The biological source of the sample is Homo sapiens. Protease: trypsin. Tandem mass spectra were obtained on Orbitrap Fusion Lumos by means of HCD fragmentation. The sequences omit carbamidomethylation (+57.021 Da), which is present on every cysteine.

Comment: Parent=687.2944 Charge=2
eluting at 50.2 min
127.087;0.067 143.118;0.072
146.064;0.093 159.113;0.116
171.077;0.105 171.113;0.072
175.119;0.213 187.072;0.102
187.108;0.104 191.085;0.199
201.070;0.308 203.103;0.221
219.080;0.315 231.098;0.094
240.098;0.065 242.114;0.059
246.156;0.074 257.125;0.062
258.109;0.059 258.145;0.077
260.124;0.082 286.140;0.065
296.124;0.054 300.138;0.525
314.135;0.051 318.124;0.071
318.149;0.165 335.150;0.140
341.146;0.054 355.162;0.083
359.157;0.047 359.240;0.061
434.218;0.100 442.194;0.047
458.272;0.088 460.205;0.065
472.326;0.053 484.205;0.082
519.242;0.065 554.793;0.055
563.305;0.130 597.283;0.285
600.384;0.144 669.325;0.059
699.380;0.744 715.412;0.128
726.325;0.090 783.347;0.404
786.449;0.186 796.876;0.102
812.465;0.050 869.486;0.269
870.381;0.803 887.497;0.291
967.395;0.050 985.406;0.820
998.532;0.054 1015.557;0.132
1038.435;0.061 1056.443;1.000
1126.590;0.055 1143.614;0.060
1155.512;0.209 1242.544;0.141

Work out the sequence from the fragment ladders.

A neutral mass of 1372.574 Da follows from the precursor at m/z 687.2944 with charge 2+.

y series, C-terminal end first, starting from the mass of water plus a proton (19.018):
y1 175.119: +156.101 = R
y2 335.150: +160.031 = C(+57.02)
y3 434.218: +99.068 = V
y4 597.283: +163.065 = Y
y5 726.325: +129.042 = E
y6 783.347: +57.022 = G
y7 870.381: +87.034 = S
y8 985.406: +115.025 = D
y9 1056.443: +71.037 = A
y10 1155.512: +99.069 = V
y11 1242.544: +87.032 = S
Step from the last y ion to MH+: 131.04 = M

We read the b series from the N-terminus, starting from a proton (1.007):
b2 219.080: +218.073 = maybe A + M(+15.99), or M + S; order not shown
b3 318.149: +99.069 = V

The spectrum matches MSVADSGEYVCR, whose calculated mass is 1372.575 Da.

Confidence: high
Peaks accounted for: 143.118 = VA-CO internal | 159.113 = SV-CO internal | 171.113 = VA internal | 175.119 = y1 | 187.072 = AD internal | 187.108 = SV internal | 191.085 = a2 | 201.070 = b2-H2O | 219.080 = b2 | 258.145 = SVA internal | 286.140 = VAD internal | 300.138 = b3-H2O | 318.124 = y2-NH3 | 318.149 = b3 | 335.150 = y2 | 434.218 = y3 | 484.205 = y8-H2O^2+ | 597.283 = y4 | 726.325 = y5 | 783.347 = y6 | 870.381 = y7 | 967.395 = y8-H2O | 985.406 = y8 | 1038.435 = y9-H2O | 1056.443 = y9 | 1155.512 = y10 | 1242.544 = y11